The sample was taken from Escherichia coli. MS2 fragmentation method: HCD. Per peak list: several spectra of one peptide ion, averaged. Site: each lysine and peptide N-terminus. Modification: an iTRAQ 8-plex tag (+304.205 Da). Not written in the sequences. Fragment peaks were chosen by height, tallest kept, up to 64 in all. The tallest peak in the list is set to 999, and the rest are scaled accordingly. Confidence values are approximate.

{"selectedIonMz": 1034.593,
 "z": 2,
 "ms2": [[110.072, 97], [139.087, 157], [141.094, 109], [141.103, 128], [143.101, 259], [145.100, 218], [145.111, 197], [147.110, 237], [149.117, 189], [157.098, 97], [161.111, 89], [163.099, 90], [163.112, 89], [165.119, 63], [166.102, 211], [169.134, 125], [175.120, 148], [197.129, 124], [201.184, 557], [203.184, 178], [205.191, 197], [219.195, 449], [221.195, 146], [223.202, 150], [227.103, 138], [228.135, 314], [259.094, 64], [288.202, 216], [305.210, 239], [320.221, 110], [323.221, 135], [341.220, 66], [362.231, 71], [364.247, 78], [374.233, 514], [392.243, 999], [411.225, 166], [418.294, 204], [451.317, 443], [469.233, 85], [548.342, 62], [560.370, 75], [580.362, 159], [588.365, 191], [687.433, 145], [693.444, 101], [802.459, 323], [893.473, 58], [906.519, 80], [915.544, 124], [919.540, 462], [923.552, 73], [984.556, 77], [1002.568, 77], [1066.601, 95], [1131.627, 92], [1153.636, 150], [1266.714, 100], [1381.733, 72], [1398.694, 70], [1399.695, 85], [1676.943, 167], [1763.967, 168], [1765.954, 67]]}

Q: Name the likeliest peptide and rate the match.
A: SPVVDISFPEIEK
Reliability: 0.99
Lower-ranked matches: -

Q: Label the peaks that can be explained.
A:
305.210 intact tag
364.247 a1
392.243 b1
411.225 int. PVVD
451.317 y1
469.233 int. PEIE
560.370 a3
580.362 y2
588.365 b3
687.433 b4
693.444 y3
802.459 b5
915.544 b6
919.540 y5
984.556 b7-H2O
1002.568 b7
1066.601 y6
1131.627 b8-H2O
1153.636 y7
1266.714 y8
1381.733 y9
1676.943 y12